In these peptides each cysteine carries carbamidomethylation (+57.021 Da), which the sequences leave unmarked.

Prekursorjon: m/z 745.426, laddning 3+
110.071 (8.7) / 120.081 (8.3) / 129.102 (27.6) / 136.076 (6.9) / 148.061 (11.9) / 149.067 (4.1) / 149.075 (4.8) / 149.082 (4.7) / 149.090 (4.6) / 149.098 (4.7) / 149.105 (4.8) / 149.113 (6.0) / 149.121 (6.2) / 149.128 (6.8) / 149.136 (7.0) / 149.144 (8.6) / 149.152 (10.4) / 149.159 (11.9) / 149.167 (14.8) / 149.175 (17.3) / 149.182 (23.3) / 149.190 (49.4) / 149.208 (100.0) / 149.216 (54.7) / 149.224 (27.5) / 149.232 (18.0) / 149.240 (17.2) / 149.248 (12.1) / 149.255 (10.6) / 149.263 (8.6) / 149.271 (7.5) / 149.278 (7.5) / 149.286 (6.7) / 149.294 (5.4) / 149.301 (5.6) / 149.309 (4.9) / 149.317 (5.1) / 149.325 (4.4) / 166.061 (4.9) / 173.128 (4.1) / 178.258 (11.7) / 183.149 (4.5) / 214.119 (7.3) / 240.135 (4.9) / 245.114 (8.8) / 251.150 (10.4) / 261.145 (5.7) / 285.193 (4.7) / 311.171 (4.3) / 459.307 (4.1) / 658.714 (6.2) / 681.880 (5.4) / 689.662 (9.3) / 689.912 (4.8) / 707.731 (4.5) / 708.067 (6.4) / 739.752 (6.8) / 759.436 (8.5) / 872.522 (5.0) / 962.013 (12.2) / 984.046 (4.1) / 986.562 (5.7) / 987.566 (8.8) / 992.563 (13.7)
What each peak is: 148.061 = y1, 261.145 = y2, 759.436 = y6, 872.522 = y7, 986.562 = y8, 992.563 = y17(2+), 707.731 = y18(3+), 251.150 = b2, 459.307 = b8(2+), 681.880 = b12(2+), 987.566 = b17(2+), 984.046 = y17-17(2+), 739.752 = parent-17(3+), 110.071 = imm(H), 708.067 = y18(3+) 13C
Top candidate: IHGLRKVIDDTNITRLQLE - 0.90
Elemental formula: C97H168N30O30; Calculated mass: 2233.2543 Da; Intensity explained: 15%; Cleavages seen: 8 of 18; Stretches of unproven order: G3-I8, D9-T11, T14-Q17

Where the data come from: Organism(s): Homo sapiens. HA/SBP-tagged ACAD10 affinity-purified from HepG2 lysate with anti-HA or streptavidin beads; S-Trap digestion with trypsin/LysC; nano-LC reversed-phase C18 gradient; Orbitrap Fusion Lumos DDA with HCD, Orbitrap MS1/MS2; Proteome Discoverer Sequest search. Sample conditions: material: cell lysate affinity pull-down; extract: anti-HA pull-down. The mass spectrometer used was Orbitrap Fusion Lumos, with HCD as the fragmentation method.